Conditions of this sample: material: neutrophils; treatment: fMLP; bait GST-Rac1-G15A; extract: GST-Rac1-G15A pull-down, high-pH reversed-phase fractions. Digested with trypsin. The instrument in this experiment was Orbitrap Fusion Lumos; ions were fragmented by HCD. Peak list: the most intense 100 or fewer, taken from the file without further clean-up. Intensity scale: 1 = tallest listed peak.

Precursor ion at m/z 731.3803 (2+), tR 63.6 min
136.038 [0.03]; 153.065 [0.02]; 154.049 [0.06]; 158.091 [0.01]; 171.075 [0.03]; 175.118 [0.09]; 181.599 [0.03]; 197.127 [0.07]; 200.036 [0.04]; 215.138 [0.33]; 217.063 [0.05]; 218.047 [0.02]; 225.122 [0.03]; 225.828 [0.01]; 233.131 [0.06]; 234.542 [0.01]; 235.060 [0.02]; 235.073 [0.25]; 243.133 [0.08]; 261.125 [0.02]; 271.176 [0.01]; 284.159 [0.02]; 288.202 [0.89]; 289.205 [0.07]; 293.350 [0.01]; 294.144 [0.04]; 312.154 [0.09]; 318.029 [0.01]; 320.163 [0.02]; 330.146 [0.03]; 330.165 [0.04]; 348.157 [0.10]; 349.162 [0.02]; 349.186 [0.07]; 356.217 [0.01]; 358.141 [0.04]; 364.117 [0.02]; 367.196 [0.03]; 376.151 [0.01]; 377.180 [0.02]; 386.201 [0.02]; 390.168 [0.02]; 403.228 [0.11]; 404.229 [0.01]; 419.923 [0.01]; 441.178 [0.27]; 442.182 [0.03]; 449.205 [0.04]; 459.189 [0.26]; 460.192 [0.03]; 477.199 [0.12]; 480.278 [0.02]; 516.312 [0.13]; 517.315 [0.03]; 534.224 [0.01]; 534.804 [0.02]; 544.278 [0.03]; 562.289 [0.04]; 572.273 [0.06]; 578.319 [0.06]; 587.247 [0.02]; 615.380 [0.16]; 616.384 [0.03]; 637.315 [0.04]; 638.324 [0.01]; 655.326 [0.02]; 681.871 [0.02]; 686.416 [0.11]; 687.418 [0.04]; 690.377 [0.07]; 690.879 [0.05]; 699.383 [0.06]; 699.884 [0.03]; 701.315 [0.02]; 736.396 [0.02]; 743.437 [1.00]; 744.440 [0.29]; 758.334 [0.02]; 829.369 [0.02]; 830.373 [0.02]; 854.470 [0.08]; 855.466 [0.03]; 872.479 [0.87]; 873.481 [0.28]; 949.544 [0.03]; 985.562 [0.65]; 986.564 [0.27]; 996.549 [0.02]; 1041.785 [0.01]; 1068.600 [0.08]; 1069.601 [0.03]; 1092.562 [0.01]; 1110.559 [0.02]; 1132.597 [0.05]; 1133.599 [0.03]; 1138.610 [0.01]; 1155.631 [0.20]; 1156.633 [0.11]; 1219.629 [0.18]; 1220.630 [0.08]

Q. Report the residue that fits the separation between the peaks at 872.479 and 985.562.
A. The observed gap, 113.083, agrees with the residue mass of leucine or isoleucine (L/I), 113.084.

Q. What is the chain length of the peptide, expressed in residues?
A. Residues: 13.

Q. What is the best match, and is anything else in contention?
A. EISM(+15.99)LEGAVLDIR
Probability correct: 99%
Other candidates: none in contention

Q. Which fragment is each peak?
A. 175.118 (y1), 288.202 (y2), 403.228 (y3), 516.312 (y4), 615.380 (y5), 686.416 (y6), 743.437 (y7), 872.479 (y8), 985.562 (y9), 1132.597 (y10), 1219.629 (y11), 243.133 (b2), 330.165 (b3), 477.199 (b4), 158.091 (y1-17), 271.176 (y2-17), 386.201 (y3-17), 854.470 (y8-18), 1068.600 (y10-64), 1155.631 (y11-64), 225.122 (b2-18), 312.154 (b3-18), 459.189 (b4-18), 572.273 (b5-18), 655.326 (b6-64), 701.315 (b6-18), 758.334 (b7-18), 829.369 (b8-18), 1110.559 (b11-64), 215.138 (a2), 449.205 (a4), 699.383 (p-64^2+), 217.063 (int. SM(+15.99)-18), 233.131 (int. M(+15.99)L-28), 235.073 (int. SM(+15.99)), 261.125 (int. M(+15.99)L), 330.146 (int. ISM(+15.99)-18), 348.157 (int. ISM(+15.99)), 390.168 (int. M(+15.99)LE), 289.205 (y2 M+1), 349.162 (int. ISM(+15.99) M+1), 404.229 (y3 M+1), 460.192 (b4-18 M+1), 517.315 (y4 M+1), 616.384 (y5 M+1), 687.418 (y6 M+1), 699.884 (p-64^2+ M+1), 744.440 (y7 M+1), 830.373 (b8-18 M+1), 855.466 (y8-18 M+1), 873.481 (y8 M+1), 986.564 (y9 M+1), 1069.601 (y10-64 M+1), 1133.599 (y10 M+1), 1156.633 (y11-64 M+1), 1220.630 (y11 M+1)

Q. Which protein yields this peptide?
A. Glutathione S-transferase class-mu 26 kDa isozyme (P08515, Schistosoma japonicum), residues 91 to 103.

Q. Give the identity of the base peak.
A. m/z 743.437 is identified as y7, representing the last 7 residues (GAVLDIR), charge 1+.

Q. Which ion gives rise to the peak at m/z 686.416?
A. The peak at m/z 686.416 belongs to y6, i.e. the last 6 residues (AVLDIR), charge 1+.

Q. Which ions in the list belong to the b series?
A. b2, b3 and b4.